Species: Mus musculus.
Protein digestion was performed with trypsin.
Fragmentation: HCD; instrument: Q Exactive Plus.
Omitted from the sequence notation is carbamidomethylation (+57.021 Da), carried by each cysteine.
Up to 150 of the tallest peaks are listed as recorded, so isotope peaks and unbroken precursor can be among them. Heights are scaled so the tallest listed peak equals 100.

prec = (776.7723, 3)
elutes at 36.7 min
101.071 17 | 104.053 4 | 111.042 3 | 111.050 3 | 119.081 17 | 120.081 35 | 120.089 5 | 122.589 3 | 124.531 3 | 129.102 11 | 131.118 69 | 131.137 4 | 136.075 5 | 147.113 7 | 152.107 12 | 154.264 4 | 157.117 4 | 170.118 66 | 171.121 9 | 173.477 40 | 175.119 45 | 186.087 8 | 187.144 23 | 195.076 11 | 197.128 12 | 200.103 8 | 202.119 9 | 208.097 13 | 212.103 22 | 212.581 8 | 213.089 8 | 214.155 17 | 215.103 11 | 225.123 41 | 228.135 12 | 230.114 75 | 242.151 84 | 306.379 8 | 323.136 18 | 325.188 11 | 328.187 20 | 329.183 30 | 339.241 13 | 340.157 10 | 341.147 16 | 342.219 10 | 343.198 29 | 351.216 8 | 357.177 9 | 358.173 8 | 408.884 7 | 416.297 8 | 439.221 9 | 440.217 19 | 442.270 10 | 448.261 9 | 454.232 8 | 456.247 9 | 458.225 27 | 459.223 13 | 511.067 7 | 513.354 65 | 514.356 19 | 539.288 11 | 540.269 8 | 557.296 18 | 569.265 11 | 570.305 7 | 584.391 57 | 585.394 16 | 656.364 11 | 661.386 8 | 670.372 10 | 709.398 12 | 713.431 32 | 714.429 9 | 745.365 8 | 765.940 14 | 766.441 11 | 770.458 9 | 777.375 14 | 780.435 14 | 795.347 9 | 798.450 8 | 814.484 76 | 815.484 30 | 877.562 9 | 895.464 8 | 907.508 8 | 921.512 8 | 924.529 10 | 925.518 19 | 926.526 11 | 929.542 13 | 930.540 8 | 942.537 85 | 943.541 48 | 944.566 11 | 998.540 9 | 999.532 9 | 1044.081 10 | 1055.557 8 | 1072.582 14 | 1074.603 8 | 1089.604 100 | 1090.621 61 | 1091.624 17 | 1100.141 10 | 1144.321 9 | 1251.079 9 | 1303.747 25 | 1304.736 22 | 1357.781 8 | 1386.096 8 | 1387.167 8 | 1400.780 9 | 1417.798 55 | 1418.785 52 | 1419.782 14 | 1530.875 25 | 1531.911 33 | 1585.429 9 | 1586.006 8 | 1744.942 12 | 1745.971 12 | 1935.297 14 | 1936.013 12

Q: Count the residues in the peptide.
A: The peptide is 19 residues long.

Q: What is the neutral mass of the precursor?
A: (m/z − 1.00728) × 3 = 2327.295 Da.

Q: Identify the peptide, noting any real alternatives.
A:
  IQTQIDVINK(hib)FQTEAPLKR (confidence 0.90)

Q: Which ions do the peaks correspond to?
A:
imm Q 101.071
imm F 120.081
y1 175.119
int. QT-CO 202.119
int. QT-H2O 212.103
a2 214.155
int. DV 215.103
b2-NH3 225.123
int. IN 228.135
int. QT 230.114
b2 242.151
b3-H2O 325.188
int. IDV 328.187
int. NK(hib) 329.183
int. PLK 339.241
b3 343.198
int. QID 357.177
int. QTQ 358.173
y3 416.297
int. INK(hib) 442.270
b4-NH3 454.232
int. QIDV 456.247
int. TQID 458.225
y4 513.354
y4 isotope 514.356
y5 584.391
y5 isotope 585.394
y11++ 709.398
y6 713.431
y6 isotope 714.429
y12++ 765.940
y12++ isotope 766.441
b7-H2O 780.435
b7 798.450
y7 814.484
y7 isotope 815.484
y8-H2O 924.529
y8-NH3 925.518
y8-NH3 isotope 926.526
y15++ 929.542
y8 942.537
y8 isotope 943.541
y17++ 1044.081
y9-NH3 1072.582
y9 1089.604
y10 1303.747
y11-NH3 1400.780
y11 1417.798
y12 1530.875
b14 1744.942

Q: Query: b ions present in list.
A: b2, b3, b7 and b14.

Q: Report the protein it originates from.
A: Calcium-transporting ATPase (Atp2b4, E9Q828), residues 1101 to 1119.

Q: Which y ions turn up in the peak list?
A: y1, y3, y4, y5, y6, y7, y8, y9, y10, y11, y12, y15 and y17.

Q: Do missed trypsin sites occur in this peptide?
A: Yes; the enzyme missed 1, after K18.